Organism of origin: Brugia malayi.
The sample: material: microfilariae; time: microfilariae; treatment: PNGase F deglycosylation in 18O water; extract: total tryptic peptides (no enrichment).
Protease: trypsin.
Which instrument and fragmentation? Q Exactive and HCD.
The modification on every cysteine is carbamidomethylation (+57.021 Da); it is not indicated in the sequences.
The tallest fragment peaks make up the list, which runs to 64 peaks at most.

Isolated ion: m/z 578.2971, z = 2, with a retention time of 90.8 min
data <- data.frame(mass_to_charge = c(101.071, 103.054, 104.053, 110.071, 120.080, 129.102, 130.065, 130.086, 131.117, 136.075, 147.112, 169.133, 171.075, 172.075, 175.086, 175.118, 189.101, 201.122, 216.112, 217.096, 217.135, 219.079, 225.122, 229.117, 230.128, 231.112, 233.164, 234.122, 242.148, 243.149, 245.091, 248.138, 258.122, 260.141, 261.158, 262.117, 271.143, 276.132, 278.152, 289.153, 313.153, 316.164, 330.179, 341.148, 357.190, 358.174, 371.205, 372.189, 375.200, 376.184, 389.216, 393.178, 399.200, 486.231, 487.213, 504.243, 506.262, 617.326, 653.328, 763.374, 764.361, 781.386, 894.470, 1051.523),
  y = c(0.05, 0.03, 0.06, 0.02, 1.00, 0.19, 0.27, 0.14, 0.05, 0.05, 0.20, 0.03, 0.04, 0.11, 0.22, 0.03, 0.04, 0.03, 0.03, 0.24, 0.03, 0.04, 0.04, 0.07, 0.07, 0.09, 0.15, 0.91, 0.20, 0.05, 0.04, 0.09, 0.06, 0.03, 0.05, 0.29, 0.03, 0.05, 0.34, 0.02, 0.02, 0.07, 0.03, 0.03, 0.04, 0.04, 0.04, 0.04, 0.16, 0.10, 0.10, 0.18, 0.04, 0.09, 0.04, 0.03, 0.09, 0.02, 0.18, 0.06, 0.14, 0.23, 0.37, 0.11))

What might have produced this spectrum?
NFIQFIDMK, 0.99

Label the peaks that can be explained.
y1	147.112
y2	278.152
y3	393.178
y4	506.262
y5	653.328
y6	781.386
y7	894.470
b2	262.117
b3	375.200
y1-H2O	129.102
y1-NH3	130.086
y2-H2O	260.141
y6-H2O	763.374
y6-NH3	764.361
b2-NH3	245.091
b3-H2O	357.190
b3-NH3	358.174
b4-NH3	486.231
a2	234.122
int. ID-CO	201.122
int. ID	229.117
int. FI-CO	233.164
int. IQ	242.148
int. QF-CO	248.138
int. FI	261.158
int. QF	276.132
int. FID	376.184
int. FIQ	389.216
int. QFID	504.243
imm(Q)	101.071
imm(M)	104.053
imm(F)	120.080
int. IQ isotope	243.149

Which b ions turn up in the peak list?
b2 and b3.

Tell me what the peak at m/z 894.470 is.
The identity of the m/z 894.470 peak is y7: the last 7 residues (IQFIDMK), charge 1+.

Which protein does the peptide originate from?
Zinc finger, C2H2 type family protein (Bma-sphk-1, A0A4E9FSF3), residues 512 to 520.

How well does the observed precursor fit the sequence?
The computed m/z is 578.2970; the error is therefore +0.2 ppm.